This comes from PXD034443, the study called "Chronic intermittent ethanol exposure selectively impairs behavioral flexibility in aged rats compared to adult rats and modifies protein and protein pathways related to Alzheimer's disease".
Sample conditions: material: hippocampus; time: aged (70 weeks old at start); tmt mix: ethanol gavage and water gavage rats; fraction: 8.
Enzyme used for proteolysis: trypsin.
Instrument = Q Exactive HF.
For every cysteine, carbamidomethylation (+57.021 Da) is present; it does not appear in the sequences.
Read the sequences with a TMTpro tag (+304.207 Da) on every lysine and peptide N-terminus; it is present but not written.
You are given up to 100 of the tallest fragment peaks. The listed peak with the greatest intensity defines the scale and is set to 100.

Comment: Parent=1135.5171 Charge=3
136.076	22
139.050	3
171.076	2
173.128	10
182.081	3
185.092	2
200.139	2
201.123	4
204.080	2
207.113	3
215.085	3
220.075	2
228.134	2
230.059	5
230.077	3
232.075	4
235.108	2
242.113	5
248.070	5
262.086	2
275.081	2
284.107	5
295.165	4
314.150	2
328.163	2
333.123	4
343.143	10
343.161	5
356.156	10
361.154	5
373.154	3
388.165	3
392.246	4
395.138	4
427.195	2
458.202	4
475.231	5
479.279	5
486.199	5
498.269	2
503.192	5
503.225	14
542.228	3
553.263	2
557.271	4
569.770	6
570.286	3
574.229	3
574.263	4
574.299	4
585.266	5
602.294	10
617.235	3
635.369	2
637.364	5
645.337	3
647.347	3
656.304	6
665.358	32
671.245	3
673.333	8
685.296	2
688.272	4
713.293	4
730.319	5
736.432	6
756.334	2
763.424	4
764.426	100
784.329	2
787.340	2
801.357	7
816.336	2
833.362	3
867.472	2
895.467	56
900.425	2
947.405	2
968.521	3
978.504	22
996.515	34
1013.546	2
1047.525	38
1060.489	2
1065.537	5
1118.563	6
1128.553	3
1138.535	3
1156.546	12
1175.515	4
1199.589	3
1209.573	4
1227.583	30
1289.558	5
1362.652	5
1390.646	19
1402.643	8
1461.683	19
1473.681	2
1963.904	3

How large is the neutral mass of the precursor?
Neutral mass: 3403.529 Da; formula: (m/z − 1.00728) × 3.

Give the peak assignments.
{"y1 +Y": 182.081, "y2 +I": 295.165, "y4 +CS": 542.228, "b1 +S": 392.246, "b2 +S": 479.279, "b3 +W": 665.358, "b4 +V": 764.426, "b5 +M": 895.467, "b6 +T": 996.515, "b7 +C": 1156.546, "b8 +A": 1227.583, "b9 +Y": 1390.646, "b10 +A": 1461.683, "b15": 1963.904, "b3-H2O": 647.347, "b6-H2O": 978.504, "b7-H2O": 1138.535, "b8-H2O": 1209.573, "a3": 637.364, "a4": 736.432, "a5": 867.472, "a6": 968.521, "a7": 1128.553, "a8": 1199.589, "a9": 1362.652, "internal SI-CO": 173.128, "internal PS": 185.092, "internal NI-CO": 200.139, "internal SI": 201.123, "internal CA-CO": 204.080, "internal AY-CO": 207.113, "internal CS-CO": 220.075, "internal NI": 228.134, "internal CS-H2O": 230.059, "internal DN": 230.077, "internal CA": 232.075, "internal AY": 235.108, "internal PSG": 242.113, "internal CS": 248.070, "internal TC": 262.086, "internal CGG": 275.081, "internal TCA": 333.123, "internal ICS-H2O": 343.143, "internal LDN": 343.161, "internal PSGN": 356.156, "internal ICS": 361.154, "internal NIC": 388.165, "internal CAY": 395.138, "internal DNIC": 503.192, "internal PSGNF": 503.225, "internal PSGNFV": 602.294, "imm. Y": 136.076}

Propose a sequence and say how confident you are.
SSWVMTCAYAPSGNFVACGGLDNICSIY
ID confidence: high, 99%

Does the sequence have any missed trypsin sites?
None.

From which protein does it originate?
Guanine nucleotide-binding protein G(I)/G(S)/G(T) subunit beta-2 (Gnb2, P54313), residues 97 to 124; the same sequence is also encoded elsewhere (other genes: 1).

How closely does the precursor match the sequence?
The calculated m/z is 1135.5175, so the error is -0.3 ppm.